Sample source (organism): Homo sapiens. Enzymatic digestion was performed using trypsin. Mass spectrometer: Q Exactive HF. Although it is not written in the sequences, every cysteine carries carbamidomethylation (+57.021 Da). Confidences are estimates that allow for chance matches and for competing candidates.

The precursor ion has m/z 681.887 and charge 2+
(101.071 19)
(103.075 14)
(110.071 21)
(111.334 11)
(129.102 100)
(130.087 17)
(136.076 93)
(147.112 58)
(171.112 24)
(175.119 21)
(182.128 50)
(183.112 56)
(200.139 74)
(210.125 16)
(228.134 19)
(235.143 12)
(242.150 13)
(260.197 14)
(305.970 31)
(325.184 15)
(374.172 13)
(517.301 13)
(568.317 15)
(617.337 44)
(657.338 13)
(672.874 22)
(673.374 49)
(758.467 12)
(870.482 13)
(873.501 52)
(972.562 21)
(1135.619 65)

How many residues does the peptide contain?
Residue count: 11.

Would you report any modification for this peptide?
Negative.

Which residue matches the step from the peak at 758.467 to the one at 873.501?
The residue mass of aspartate (D) is 115.027, which matches the gap of 115.034.

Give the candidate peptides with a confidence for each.
QVYVDKLQELK
Estimated probability: 0.99
Alternative assignments: none close

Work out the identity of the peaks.
147.11 y1, 260.20 y2, 517.30 y4, 758.47 y6, 873.50 y7, 972.56 y8, 1135.62 y9, 568.32 y9++, 228.13 b2, 129.10 y1-H2O, 130.09 y1-NH3, 210.13 b2-H2O, 374.17 b3-NH3, 101.07 a1, 200.14 a2, 672.87 prec-H2O++, 673.37 prec-NH3++, 242.15 internal LQ, 136.08 immonium Y

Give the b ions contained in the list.
b2.